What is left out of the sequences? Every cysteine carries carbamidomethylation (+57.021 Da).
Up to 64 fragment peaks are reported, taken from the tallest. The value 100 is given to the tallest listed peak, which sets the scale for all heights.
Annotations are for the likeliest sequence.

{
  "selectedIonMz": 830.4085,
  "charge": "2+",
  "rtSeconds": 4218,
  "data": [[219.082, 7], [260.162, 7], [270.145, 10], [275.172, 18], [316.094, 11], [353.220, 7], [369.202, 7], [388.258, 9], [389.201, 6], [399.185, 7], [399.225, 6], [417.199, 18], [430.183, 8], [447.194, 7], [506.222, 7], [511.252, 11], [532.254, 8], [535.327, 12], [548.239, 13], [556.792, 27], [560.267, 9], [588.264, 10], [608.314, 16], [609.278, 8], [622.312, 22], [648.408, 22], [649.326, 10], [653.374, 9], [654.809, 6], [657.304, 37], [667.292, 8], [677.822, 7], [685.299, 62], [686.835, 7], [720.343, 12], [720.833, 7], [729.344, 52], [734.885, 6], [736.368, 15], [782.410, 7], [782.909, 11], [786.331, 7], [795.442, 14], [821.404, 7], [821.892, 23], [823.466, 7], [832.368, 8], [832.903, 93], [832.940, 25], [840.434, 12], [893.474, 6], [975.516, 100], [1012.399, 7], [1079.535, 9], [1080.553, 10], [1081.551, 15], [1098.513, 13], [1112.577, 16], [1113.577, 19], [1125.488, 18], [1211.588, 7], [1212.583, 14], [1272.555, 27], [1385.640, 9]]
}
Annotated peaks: 275.172 y2 +QK, 388.258 y3 +I, 535.327 y4 +F, 648.408 y5 +I, 975.516 y8 +PDD, 1112.577 y9 +H, 556.792 y9 2+, 622.312 y10 2+ +M, 686.835 y11 2+ +E, 736.368 y12 2+ +V, 417.199 b4, 548.239 b5 +M, 685.299 b6 +H, 1012.399 b9 +PDD, 1125.488 b10 +I, 1272.555 b11 +F, 1385.640 b12 +I, 677.822 y11-H2O 2+, 270.145 b3-H2O, 399.185 b4-H2O, 667.292 b6-H2O, 260.162 a3, 389.201 a4, 657.304 a6, 821.404 precursor-H2O 2+, 821.892 precursor-NH3 2+, 588.264 internal PDDIF, 1113.577 y9 M+1
Matches:
#1 STVEMHPDDIFIQK (prob. 99%)
PTMs: none
Elemental formula: C73H114N18O24S
Calculated monoisotopic mass: 1658.7974 Da
Precursor mass error: +3.0 ppm
Backbone bonds with an ion: 9 of 13
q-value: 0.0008
Observed mass: 1658.802 Da
Peptide ends: one end was not made by the enzyme
Order taken from the database: S1-T2, P7-D9, Q13-K14

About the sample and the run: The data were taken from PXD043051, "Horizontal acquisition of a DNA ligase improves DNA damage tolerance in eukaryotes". The sample analysed here came from Adineta vaga. Conditions of this sample: material: whole animal soluble protein extract. Cleaved with trypsin. Tandem mass spectra were obtained on timsTOF Pro.